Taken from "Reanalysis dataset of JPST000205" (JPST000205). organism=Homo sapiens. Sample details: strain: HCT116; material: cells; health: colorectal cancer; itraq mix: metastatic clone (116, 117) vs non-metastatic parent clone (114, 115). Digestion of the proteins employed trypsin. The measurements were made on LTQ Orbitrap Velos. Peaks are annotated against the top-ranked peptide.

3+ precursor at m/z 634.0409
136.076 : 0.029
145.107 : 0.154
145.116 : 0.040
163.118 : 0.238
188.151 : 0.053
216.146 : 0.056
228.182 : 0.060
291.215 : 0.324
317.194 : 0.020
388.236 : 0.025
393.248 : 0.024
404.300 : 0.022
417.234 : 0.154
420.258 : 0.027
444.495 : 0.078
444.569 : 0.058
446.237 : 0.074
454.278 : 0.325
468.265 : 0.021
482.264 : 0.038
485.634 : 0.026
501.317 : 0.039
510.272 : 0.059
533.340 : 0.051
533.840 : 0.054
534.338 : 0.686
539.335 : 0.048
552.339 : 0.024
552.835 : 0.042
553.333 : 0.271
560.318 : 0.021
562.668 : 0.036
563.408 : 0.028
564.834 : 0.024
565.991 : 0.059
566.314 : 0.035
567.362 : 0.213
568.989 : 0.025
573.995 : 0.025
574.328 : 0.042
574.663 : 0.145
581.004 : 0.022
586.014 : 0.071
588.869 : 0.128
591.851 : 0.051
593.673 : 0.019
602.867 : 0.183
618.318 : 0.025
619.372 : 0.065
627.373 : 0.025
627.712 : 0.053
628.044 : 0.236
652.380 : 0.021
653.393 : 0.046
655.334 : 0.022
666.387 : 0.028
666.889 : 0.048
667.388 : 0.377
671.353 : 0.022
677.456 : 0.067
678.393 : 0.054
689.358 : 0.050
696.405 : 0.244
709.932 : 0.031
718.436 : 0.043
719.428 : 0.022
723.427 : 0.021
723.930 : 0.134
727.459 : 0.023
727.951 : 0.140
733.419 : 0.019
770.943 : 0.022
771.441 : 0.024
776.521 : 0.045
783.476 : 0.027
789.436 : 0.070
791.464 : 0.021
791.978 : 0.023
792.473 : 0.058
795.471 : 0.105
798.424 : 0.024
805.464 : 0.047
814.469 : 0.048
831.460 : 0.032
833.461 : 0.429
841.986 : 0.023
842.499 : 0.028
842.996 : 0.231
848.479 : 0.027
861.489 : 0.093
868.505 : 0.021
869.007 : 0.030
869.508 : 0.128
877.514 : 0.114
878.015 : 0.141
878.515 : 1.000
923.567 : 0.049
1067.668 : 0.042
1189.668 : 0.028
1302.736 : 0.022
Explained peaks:
m/z 136.08: imm(Y)
m/z 145.11: cleaved tag
m/z 188.15: a1
m/z 216.15: b1
m/z 291.22: y1
m/z 317.19: b2
m/z 388.24: int(K(+144.10)D)
m/z 417.23: b5^2+
m/z 446.24: b3
m/z 454.28: y2
m/z 485.63: y8^3+
m/z 501.32: int(K(+144.10)VE)
m/z 534.34: y6^2+
m/z 553.33: b6^2+
m/z 567.36: y3
m/z 591.85: y7^2+
m/z 602.87: b7^2+
m/z 618.32: int(TEK(+144.10)D)
m/z 628.04: prec-18^3+
m/z 667.39: b8^2+
m/z 678.39: y4-18
m/z 696.41: y4
m/z 718.44: b4
m/z 719.43: b4 iso1
m/z 723.93: b9^2+
m/z 727.95: y8^2+
m/z 792.47: y9^2+
m/z 795.47: y5
m/z 805.46: b10^2+
m/z 833.46: b5
m/z 843.00: y10^2+
m/z 1067.67: y6
Putative peptide: (+144.10)-ATEK(+144.10)DK(+144.10)VEIYK(+144.10)
Match probability: 99%
Theoretical neutral mass: 1899.1164 Da
Error: -8.2 ppm
Share of listed intensity explained: 54%
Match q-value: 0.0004
From protein: Exosome complex component CSL4 (EXOSC1, Q9Y3B2)
Protein positions: 110-120
Species: Homo sapiens
Measured neutral mass: 1899.101 Da
Residues whose order the peaks leave open: none